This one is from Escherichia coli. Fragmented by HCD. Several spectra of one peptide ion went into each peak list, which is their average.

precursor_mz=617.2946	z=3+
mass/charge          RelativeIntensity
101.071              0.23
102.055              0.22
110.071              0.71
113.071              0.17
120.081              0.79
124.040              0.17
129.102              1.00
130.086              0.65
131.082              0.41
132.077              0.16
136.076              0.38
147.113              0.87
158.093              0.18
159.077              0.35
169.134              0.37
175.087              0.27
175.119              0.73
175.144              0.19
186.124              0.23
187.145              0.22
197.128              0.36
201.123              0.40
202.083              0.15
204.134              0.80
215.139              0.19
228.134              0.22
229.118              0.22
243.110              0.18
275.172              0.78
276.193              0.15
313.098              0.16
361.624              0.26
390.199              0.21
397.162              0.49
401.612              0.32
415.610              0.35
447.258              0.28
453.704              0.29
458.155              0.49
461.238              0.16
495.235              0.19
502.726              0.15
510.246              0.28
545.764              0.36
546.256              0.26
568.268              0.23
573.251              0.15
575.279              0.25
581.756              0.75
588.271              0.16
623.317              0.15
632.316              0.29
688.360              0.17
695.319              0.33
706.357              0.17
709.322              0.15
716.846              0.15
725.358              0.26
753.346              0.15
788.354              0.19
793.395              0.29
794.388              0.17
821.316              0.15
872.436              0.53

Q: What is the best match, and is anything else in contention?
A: {"ASNQGEPVILDINADAGK + a potassium ion in place of a proton (+37.956 Da) (site open)": 0.99}

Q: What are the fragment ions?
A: y1-H2O (129.10), y1 (147.11), y2 (204.13), y3 (275.17), y1-NH3 (130.09), a2 (131.08), b2 (159.08), y12++ (632.32), y14++ (725.36), y6 (575.28), y2-H2O (186.12), imm(Q) (101.07), imm(E) (102.06), y4 (390.20), y7 (688.36), y5 (461.24), y14-NH3++ (716.85), y12-H2O++ (623.32)

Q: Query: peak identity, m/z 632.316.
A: The peak at m/z 632.316 is assigned to y12++, which represents the last 12 residues (PVILDINADAGK), charge 2+.

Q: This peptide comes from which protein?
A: Septum site-determining protein MinD (minD, P0AEZ3), residues 220 to 237.

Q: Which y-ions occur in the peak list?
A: y1, y2, y3, y4, y5, y6, y7, y12 and y14.

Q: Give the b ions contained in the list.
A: b2.